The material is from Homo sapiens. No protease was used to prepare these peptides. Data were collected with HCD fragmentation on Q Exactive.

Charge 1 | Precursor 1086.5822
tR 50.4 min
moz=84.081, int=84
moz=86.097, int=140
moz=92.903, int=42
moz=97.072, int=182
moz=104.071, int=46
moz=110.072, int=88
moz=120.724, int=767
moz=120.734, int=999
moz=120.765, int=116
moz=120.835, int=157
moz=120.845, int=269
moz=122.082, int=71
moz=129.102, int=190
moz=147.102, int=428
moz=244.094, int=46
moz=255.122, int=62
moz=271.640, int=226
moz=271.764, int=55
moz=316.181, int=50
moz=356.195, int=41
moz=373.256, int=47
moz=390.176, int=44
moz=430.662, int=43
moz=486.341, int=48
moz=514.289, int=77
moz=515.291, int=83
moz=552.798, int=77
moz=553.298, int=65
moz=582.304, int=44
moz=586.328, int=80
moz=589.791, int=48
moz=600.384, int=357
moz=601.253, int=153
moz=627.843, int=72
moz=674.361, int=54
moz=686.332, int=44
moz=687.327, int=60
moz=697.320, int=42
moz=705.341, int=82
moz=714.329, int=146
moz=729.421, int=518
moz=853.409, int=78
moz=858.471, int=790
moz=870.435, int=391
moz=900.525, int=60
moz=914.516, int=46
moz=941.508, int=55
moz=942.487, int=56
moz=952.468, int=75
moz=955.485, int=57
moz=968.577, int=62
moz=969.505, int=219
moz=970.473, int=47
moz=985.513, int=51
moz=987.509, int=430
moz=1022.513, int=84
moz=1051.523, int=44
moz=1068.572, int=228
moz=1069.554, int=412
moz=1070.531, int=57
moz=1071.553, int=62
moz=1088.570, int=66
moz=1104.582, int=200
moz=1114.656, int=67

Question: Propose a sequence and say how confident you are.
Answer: VEEENIRVV - 0.99

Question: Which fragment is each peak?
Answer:
373.256 → y3+
486.341 → y4+
600.384 → y5+
729.421 → y6+
858.471 → y7+
987.509 → y8+
601.253 → b5+
714.329 → b6+
870.435 → b7+
969.505 → b8+
970.473 → y8-NH3+
853.409 → b7-NH3+
952.468 → b8-NH3+
941.508 → a8+
1068.572 → p-H2O+
1069.554 → p-NH3+
244.094 → int(EN)
86.097 → imm L/I

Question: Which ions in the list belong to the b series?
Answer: b5, b6, b7 and b8.

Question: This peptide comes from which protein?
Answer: WD repeat-containing protein 75 (WDR75, Q8IWA0), residues 2 to 10.

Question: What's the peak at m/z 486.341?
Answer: The ion y4+ gives the peak at m/z 486.341; it corresponds to the last 4 residues (IRVV), charge 1+.

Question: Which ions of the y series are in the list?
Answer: y3, y4, y5, y6, y7 and y8.